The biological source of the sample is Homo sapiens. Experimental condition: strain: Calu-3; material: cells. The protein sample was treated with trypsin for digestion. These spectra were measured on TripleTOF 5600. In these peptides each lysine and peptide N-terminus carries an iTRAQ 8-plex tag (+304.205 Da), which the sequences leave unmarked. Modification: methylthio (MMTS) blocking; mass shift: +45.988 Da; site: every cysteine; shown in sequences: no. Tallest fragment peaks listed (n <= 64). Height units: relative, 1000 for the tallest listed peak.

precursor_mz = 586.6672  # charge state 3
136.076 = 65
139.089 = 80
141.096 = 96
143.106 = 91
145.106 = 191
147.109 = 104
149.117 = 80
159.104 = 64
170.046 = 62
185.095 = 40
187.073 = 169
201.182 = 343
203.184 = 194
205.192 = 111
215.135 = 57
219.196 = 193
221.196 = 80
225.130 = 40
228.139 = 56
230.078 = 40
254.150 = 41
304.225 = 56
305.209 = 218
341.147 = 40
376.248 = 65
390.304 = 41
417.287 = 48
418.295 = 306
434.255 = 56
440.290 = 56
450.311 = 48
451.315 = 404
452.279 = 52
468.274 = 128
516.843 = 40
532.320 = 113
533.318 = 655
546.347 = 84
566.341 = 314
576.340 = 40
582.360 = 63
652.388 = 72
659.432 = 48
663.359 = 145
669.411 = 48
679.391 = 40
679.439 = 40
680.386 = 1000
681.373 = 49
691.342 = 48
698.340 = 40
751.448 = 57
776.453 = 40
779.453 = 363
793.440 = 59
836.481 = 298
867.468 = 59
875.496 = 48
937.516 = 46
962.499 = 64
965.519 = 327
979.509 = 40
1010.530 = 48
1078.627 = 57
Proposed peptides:
1. IDFVGELNDK [near certain, 99%]
Mods: only the fixed ones; Formula: C65[13C]14H128N18[15N]2O24; Monoisotopic mass: 1756.9821 Da; Cleavages seen: 8 of 9; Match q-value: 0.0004; Residues the ladder does not order: L7-N8
Identified fragments: 680.386 = b3, 533.318 = b2, 451.315 = y1, 779.453 = b4, 965.519 = b6, 566.341 = y2, 418.295 = b1, 836.481 = b5, 305.209 = whole tag, 663.359 = y3-NH3, 652.388 = a3, 962.499 = y6-NH3, 390.304 = a1, 230.078 = int. ND